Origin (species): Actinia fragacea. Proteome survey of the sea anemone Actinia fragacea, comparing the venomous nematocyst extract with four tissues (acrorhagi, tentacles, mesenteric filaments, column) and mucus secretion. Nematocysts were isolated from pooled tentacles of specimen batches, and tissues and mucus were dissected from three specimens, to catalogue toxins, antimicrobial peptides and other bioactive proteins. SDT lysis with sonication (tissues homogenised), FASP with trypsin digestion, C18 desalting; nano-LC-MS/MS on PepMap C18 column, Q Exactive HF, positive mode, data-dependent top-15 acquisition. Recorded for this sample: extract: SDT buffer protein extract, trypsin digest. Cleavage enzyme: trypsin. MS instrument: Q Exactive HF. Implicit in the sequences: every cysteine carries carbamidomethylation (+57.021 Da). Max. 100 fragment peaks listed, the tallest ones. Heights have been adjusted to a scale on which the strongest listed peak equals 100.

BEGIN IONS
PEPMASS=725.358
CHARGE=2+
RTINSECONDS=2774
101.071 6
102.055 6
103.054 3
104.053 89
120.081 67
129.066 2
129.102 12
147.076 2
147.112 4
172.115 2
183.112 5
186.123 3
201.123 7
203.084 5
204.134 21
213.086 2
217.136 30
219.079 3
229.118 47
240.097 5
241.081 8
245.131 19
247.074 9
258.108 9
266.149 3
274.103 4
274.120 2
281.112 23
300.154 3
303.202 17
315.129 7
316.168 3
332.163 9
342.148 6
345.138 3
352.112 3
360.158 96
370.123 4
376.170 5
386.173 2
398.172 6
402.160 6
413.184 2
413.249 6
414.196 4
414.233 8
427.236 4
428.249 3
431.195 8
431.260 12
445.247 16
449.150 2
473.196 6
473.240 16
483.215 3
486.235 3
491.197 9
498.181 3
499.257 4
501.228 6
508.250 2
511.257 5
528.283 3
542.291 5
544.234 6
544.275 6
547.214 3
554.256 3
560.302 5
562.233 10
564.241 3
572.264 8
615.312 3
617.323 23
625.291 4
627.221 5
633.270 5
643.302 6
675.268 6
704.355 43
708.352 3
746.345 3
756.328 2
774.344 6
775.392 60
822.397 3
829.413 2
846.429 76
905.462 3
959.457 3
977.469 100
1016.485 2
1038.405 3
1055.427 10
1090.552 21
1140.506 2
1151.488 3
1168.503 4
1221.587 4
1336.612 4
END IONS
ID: LDMIMAASGEQVGK, firm, 99%
PTMs: none
Chemical formula: C60H104N16O21S2
Matched intensity: 73%
Cleavages seen: 13 of 13
Measured neutral mass: 1448.701 Da
Peptide ends: one end was not made by the enzyme
Residues the ladder does not order: none
Labelled peaks: 147.112 y1; 204.134 y2; 303.202 y3; 431.260 y4; 560.302 y5; 617.323 y6; 704.355 y7; 775.392 y8; 846.429 y9; 977.469 y10; 1090.552 y11; 1221.587 y12; 1336.612 y13; 229.118 b2; 360.158 b3; 473.240 b4; 129.102 y1-18; 186.123 y2-18; 413.249 y4-18; 414.233 y4-17; 542.291 y5-18; 959.457 y10-18; 342.148 b3-18; 201.123 a2; 332.163 a3; 445.247 a4; 203.084 int. MA; 217.136 int. MI-28; 219.079 int. DM-28; 240.097 int. EQ-18; 245.131 int. MI; 247.074 int. DM; 258.108 int. EQ; 274.103 int. SGE; 274.120 int. MAA; 315.129 int. GEQ; 316.168 int. IMA; 345.138 int. ASGE; 376.170 int. MIM; 402.160 int. SGEQ; 414.196 int. GEQV; 491.197 int. DMIM; 101.071 immonium Q; 102.055 immonium E; 104.053 immonium M